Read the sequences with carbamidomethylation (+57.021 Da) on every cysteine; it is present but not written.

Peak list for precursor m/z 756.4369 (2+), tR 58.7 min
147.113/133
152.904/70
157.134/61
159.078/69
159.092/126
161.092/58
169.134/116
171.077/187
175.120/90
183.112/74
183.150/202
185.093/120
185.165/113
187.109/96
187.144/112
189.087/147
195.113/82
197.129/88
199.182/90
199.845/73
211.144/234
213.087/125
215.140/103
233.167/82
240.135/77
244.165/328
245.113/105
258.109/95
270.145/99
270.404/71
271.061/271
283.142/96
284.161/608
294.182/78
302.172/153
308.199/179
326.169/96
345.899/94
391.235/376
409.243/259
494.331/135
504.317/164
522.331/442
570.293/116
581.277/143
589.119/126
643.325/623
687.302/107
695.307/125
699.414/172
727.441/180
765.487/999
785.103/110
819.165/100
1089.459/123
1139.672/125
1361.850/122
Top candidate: STLASSSLPPLTLPK (0.85)
Calculated monoisotopic mass: 1510.8607 Da | Mass error: -0.9 ppm | Matched intensity: 38% | Specificity: one end was not made by the enzyme | Order not shown by the fragments: S1-T2, S5-L8, P9-L13
Annotation: y7+ 765.49, b3-H2O+ 284.16, internal-PPLTL 522.33, y2+ 244.17, internal-PPLT 409.24, b2-H2O+ 171.08, internal-LPP 308.20, b3+ 302.17, b2+ 189.09, y1+ 147.11, y11+ 1139.67, a2+ 161.09

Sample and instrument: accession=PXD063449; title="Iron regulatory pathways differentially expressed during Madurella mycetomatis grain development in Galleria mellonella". Species: Madurella mycetomatis. Sample conditions: strain: MM55; material: mycelia; treatment: iron limitation; time: 7 days; medium: iron-deplete yeast nitrogen base with glucose and glutamine, pH 6.5; extract: SDS lysate, FASP tryptic digest. The digest was prepared with trypsin. Tandem mass spectra were obtained on Q Exactive by means of HCD fragmentation.